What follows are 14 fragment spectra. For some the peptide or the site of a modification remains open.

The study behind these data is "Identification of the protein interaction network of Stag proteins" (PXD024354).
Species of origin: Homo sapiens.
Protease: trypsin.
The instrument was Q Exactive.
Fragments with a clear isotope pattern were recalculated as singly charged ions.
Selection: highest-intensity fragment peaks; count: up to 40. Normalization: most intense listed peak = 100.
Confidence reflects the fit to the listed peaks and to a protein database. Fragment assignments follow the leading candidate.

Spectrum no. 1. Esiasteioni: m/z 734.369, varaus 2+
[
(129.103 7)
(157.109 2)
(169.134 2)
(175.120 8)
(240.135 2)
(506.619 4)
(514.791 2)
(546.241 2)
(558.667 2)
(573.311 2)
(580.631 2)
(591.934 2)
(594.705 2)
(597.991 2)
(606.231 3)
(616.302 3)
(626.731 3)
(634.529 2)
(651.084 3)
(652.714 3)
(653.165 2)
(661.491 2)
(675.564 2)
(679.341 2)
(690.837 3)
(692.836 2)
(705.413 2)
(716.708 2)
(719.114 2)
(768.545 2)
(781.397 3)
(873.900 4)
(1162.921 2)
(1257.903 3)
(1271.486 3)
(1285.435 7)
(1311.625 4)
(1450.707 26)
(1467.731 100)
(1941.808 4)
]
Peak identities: [(157.109, "y(1)-H2O"), (175.120, "y(1)"), (781.397, "b(8)"), (1311.625, "y(13)"), (1467.731, "precursor")]
Candidate sequences:
- RPQSPGASPSQAER: tentative

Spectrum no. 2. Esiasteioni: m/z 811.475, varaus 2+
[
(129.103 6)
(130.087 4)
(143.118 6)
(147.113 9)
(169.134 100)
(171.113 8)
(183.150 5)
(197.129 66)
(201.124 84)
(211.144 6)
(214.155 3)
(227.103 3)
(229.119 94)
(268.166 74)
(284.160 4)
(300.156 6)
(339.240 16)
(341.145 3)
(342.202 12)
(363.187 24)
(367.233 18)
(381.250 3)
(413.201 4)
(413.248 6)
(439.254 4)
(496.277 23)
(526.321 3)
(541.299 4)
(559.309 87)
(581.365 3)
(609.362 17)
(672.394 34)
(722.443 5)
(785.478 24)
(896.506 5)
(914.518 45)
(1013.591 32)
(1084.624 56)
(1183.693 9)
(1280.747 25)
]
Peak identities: [(129.103, "y(1)-H2O"), (130.087, "y(1)-NH3"), (143.118, "VA-CO internal"), (147.113, "y(1)"), (169.134, "PV-CO internal"), (171.113, "VA internal"), (183.150, "LP-CO internal"), (197.129, "PV internal"), (201.124, "a(2)"), (211.144, "LP internal"), (229.119, "b(2)"), (268.166, "PVA internal"), (284.160, "PVS internal"), (300.156, "AVE internal"), (342.202, "b(3)"), (363.187, "y(3)"), (367.233, "PVAV internal"), (381.250, "LPVA internal"), (413.201, "PVSE internal"), (439.254, "b(4)"), (496.277, "PVAVE internal"), (541.299, "y(5)-H2O"), (559.309, "y(5)"), (581.365, "a(6)"), (609.362, "b(6)"), (672.394, "y(6)"), (785.478, "y(7)"), (896.506, "y(8)-H2O"), (914.518, "y(8)"), (1013.591, "y(9)"), (1084.624, "y(10)"), (1183.693, "y(11)"), (1280.747, "y(12)")]
Candidate sequences:
- DLLPVAVEILPVSEK: confident
Elemental formula: C75H128N16O23

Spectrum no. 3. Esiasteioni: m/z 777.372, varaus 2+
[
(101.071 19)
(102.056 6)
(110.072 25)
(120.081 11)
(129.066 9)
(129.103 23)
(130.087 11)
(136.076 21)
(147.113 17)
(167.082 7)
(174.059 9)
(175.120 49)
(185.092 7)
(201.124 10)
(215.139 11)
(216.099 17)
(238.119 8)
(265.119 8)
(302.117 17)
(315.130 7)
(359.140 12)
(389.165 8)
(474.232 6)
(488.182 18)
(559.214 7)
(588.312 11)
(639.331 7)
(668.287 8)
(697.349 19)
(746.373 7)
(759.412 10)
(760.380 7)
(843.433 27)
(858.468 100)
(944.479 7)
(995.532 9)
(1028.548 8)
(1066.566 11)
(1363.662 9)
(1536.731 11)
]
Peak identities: [(101.071, "immonium Q"), (102.056, "immonium E"), (110.072, "immonium H"), (167.082, "PS-H2O internal"), (174.059, "b(1)"), (175.120, "y(1)"), (185.092, "PS internal"), (201.124, "SL internal"), (302.117, "b(2)"), (315.130, "QGE internal"), (359.140, "b(3)"), (488.182, "b(4)"), (559.214, "b(5)"), (858.468, "y(8)"), (995.532, "y(9)"), (1066.566, "y(10)"), (1363.662, "y(13)-NH3")]
Candidate sequences:
- (+42.01)-MQGEAHPSASLIDR: confident
Elemental formula: C64H104N20O23S

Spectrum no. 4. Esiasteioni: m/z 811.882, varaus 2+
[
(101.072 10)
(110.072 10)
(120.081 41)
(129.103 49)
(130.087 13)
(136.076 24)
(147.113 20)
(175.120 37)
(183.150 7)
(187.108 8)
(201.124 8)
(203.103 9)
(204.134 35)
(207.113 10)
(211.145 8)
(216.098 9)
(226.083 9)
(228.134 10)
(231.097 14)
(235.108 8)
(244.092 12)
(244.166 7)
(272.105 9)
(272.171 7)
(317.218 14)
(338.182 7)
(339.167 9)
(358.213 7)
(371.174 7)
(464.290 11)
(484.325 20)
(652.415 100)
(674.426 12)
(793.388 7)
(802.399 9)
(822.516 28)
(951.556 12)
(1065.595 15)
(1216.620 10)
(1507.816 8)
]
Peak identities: [(120.081, "immonium F"), (129.103, "y(1)-H2O"), (130.087, "y(1)-NH3"), (147.113, "y(1)"), (187.108, "y(2)-NH3"), (204.134, "y(2)"), (317.218, "y(3)"), (358.213, "PLF internal"), (464.290, "y(4)"), (674.426, "y(6)")]
Candidate sequences:
- GSNEEDTDTPLFIGK: fairly confident
Elemental formula: C69H107N17O28

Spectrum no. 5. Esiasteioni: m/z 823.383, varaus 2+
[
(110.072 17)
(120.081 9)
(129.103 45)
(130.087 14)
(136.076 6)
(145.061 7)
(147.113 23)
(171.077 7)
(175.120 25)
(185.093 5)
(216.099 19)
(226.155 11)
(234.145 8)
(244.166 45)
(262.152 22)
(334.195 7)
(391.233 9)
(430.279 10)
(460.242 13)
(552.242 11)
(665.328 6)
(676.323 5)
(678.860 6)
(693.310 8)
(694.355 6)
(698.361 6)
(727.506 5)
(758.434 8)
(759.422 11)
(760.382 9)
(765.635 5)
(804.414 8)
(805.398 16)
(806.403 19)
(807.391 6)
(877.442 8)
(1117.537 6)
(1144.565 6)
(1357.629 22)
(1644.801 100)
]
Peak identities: [(110.072, "immonium H"), (120.081, "immonium F"), (129.103, "y(1)-H2O"), (130.087, "y(1)-NH3"), (147.113, "y(1)"), (226.155, "y(2)-H2O"), (244.166, "y(2)"), (391.233, "y(3)"), (1144.565, "y(11)")]
Candidate sequences:
- NGDSQHSASSANVFPK: fairly confident
Elemental formula: C68H104N22O26

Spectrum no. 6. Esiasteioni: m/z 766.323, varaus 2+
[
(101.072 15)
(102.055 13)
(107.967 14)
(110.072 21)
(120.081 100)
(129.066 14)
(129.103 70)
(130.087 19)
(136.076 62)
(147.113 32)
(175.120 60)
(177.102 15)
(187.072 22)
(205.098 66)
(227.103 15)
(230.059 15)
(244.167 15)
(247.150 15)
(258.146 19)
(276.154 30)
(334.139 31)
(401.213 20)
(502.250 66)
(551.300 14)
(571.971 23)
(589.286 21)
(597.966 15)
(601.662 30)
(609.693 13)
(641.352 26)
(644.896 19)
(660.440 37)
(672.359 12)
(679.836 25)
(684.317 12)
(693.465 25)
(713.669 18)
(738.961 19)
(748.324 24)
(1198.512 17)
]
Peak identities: [(102.055, "immonium E"), (120.081, "immonium F"), (129.103, "y(1)-H2O"), (130.087, "y(1)-NH3"), (136.076, "immonium Y"), (147.113, "y(1)"), (177.102, "a(2)"), (187.072, "GE internal"), (205.098, "b(2)"), (227.103, "PE internal"), (258.146, "y(2)-H2O"), (276.154, "y(2)"), (334.139, "b(3)"), (502.250, "y(4)"), (589.286, "y(5)"), (1198.512, "y(10)")]
Candidate sequences:
- FGEYNSNMSPEEK: confident
Elemental formula: C65H94N16O25S

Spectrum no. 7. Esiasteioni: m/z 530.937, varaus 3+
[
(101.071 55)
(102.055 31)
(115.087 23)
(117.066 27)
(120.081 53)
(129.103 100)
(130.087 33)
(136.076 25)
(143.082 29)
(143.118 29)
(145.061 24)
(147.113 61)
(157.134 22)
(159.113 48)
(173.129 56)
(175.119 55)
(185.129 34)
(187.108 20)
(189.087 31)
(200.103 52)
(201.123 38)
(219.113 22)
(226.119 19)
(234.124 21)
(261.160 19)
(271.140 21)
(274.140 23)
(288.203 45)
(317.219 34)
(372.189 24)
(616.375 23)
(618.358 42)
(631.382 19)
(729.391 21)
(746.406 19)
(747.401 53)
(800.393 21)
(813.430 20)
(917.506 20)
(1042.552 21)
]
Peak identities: [(102.055, "immonium E"), (117.066, "a(2)"), (129.103, "y(1)-H2O"), (130.087, "y(1)-NH3"), (145.061, "b(2)"), (147.113, "y(1)"), (159.113, "y(3)^2"), (317.219, "y(3)"), (372.189, "ENK internal"), (631.382, "y(6)"), (746.406, "y(7)")]
Candidate sequences:
- GSENKTDLDNSIGIK: fairly confident
Elemental formula: C65H111N19O27

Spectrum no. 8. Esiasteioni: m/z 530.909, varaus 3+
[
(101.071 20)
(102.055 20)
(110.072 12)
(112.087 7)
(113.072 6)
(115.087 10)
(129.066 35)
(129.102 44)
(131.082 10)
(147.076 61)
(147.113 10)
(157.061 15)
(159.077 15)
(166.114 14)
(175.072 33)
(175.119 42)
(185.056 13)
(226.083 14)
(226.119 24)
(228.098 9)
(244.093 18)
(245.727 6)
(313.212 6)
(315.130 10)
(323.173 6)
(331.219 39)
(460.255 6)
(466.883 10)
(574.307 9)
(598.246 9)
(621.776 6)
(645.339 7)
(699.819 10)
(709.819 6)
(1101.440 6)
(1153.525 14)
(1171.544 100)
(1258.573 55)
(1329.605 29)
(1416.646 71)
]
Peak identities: [(101.071, "immonium Q"), (102.055, "immonium E"), (112.087, "immonium R-NH3"), (131.082, "SA-CO internal"), (147.076, "a(2)"), (157.061, "b(2)-H2O"), (159.077, "SA internal"), (166.114, "y(2)^2"), (175.072, "b(2)"), (175.119, "y(1)"), (226.119, "PQ internal"), (244.093, "b(3)-H2O"), (315.130, "b(4)-H2O"), (331.219, "y(2)"), (574.307, "y(4)"), (598.246, "PQEQD internal"), (699.819, "y(12)-H2O^2"), (1153.525, "y(9)-H2O"), (1171.544, "y(9)"), (1258.573, "y(10)"), (1329.605, "y(11)"), (1416.646, "y(12)")]
Candidate sequences:
- SSSASPQEQDQDRR: confident
Elemental formula: C60H99N23O28

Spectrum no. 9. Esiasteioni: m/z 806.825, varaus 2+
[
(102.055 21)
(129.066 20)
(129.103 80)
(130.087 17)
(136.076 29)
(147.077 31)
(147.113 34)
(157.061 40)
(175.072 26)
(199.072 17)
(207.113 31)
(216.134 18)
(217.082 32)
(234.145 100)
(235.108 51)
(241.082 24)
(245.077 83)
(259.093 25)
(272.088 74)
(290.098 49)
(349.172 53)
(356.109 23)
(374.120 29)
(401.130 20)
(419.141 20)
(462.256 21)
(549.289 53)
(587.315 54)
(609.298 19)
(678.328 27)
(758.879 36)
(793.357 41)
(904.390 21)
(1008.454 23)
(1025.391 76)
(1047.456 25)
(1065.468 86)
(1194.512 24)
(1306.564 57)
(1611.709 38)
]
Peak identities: [(102.055, "a(1)"), (241.082, "b(2)-H2O"), (259.093, "b(2)"), (356.109, "b(3)-H2O"), (374.120, "b(3)")]
Candidate sequences:
- EEDSPEM(+15.99)C(+57.02)RKC(+57.02)R: tentative

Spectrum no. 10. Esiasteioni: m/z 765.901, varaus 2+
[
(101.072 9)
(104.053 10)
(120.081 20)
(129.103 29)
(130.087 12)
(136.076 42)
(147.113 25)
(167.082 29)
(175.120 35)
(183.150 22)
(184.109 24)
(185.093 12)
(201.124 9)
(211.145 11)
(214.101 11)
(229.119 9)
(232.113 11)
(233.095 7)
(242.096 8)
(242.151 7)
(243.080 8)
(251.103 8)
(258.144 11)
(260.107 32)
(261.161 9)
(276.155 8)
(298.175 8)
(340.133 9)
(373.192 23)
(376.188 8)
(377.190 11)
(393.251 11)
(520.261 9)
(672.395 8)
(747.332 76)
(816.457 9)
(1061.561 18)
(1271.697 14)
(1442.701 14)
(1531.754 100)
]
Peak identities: [(101.072, "a(1)"), (104.053, "immonium M"), (129.103, "y(1)-H2O"), (130.087, "y(1)-NH3"), (147.113, "y(1)"), (201.124, "y(2)-NH3"), (232.113, "a(2)"), (242.096, "b(2)-H2O"), (242.151, "AGL internal"), (243.080, "b(2)-NH3"), (258.144, "SVA internal"), (260.107, "b(2)"), (298.175, "PLS internal"), (340.133, "b(3)-NH3"), (816.457, "y(8)"), (1061.561, "y(11)"), (1271.697, "y(13)")]
Candidate sequences:
- QMPLSSAGLQNSVAK: fairly confident
Elemental formula: C64H111N19O22S

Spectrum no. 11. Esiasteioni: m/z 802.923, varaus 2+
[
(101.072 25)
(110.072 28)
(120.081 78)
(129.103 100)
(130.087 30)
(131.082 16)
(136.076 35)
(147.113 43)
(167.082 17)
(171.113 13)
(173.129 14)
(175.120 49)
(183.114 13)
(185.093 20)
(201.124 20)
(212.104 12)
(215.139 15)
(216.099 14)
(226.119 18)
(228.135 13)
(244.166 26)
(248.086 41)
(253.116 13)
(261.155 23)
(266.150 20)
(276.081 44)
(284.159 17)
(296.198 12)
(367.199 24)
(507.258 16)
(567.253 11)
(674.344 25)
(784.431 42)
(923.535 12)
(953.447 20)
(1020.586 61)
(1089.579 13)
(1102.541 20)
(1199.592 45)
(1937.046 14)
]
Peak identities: [(101.072, "immonium Q"), (110.072, "immonium H"), (129.103, "y(1)-H2O"), (130.087, "y(1)-NH3"), (147.113, "y(1)"), (261.155, "y(2)"), (567.253, "b(6)-H2O"), (923.535, "y(9)"), (1020.586, "y(10)")]
Candidate sequences:
- SSTATHPPGPAVQLNK: fairly confident
Elemental formula: C69H113N21O23

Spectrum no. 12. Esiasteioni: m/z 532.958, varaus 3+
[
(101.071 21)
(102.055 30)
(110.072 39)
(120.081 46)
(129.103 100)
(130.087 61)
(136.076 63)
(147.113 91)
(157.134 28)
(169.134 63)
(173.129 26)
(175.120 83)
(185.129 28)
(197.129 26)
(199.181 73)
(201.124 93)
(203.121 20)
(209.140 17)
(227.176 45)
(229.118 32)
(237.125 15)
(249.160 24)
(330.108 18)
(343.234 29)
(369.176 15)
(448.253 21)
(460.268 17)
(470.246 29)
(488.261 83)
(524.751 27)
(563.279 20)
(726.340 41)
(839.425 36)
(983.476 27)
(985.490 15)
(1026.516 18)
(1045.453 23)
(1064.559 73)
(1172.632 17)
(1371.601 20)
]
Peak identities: [(102.055, "immonium E"), (129.103, "y(1)-H2O"), (130.087, "y(1)-NH3"), (147.113, "y(1)"), (201.124, "a(2)"), (229.118, "b(2)"), (343.234, "y(3)"), (369.176, "PVGD internal"), (1172.632, "y(11)")]
Candidate sequences:
- VEPVGDVVSTRDPVK: fairly confident
Elemental formula: C69H117N19O24

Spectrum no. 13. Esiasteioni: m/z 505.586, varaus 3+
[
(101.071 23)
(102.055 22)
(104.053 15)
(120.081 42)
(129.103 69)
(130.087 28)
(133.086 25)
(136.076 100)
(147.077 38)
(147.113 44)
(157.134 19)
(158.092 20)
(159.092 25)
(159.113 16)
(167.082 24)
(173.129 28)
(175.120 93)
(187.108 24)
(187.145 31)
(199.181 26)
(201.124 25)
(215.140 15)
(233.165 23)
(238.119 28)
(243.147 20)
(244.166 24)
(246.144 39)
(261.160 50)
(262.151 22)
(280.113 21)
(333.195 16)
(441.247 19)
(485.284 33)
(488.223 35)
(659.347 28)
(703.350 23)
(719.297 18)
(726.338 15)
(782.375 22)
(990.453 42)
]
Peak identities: [(102.055, "immonium E"), (158.092, "y(1)-NH3"), (173.129, "a(2)"), (175.120, "y(1)"), (201.124, "b(2)"), (243.147, "y(5)^2"), (485.284, "y(5)"), (659.347, "y(7)")]
Candidate sequences:
- VTNDISPESSPGVGR: fairly confident
Elemental formula: C62H103N19O25

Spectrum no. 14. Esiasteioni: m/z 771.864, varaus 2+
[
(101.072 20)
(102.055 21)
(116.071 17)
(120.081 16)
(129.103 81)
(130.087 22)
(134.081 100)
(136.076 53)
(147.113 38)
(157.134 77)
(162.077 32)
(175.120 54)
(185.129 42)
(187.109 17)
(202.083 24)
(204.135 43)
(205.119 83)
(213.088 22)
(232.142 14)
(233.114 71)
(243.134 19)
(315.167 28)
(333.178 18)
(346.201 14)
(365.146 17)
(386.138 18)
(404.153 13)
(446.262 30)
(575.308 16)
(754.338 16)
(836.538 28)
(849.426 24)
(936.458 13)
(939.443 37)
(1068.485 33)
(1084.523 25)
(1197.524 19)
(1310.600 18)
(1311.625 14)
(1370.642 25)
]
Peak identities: [(102.055, "immonium E"), (129.103, "y(1)-H2O"), (130.087, "y(1)-NH3"), (147.113, "y(1)"), (187.109, "y(2)-NH3"), (204.135, "y(2)"), (315.167, "b(3)"), (333.178, "y(3)")]
Candidate sequences:
- DAKTTNGHGGEAAEGK: fairly confident
Elemental formula: C61H99N21O26